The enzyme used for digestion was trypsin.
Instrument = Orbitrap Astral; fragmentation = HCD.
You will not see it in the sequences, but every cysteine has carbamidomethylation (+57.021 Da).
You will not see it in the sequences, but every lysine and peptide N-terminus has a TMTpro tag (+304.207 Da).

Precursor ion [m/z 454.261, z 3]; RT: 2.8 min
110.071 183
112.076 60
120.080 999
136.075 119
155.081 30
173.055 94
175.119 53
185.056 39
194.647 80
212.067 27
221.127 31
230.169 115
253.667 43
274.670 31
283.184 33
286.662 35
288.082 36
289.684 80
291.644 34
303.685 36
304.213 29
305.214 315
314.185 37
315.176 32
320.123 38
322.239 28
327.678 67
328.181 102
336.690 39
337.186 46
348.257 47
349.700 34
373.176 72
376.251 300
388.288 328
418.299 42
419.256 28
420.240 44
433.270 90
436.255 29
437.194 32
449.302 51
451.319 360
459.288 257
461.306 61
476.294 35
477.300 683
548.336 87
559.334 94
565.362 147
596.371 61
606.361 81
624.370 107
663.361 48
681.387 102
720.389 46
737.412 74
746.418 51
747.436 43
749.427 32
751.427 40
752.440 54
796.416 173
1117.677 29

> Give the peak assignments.
immonium F = 120.080 | b2 = 477.300 | y1 = 451.319 | cleaved tag = 305.214 | b1 = 376.251 | b2-H2O = 459.288 | b5 = 796.416 | y2 = 565.362 | b3 = 624.370 | b4 = 681.387 | internal GD = 173.055 | y2-NH3 = 548.336 | b3-H2O = 606.361 | y4 = 737.412 | a3 = 596.371 | a2 = 449.302 | y3-NH3 = 663.361 | a1 = 348.257 | y4-NH3 = 720.389 | internal FGD = 320.123 | y2^2 = 283.184 | y2-NH3^2 = 274.670

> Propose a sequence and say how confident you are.
1) ATFGDNK (0.99)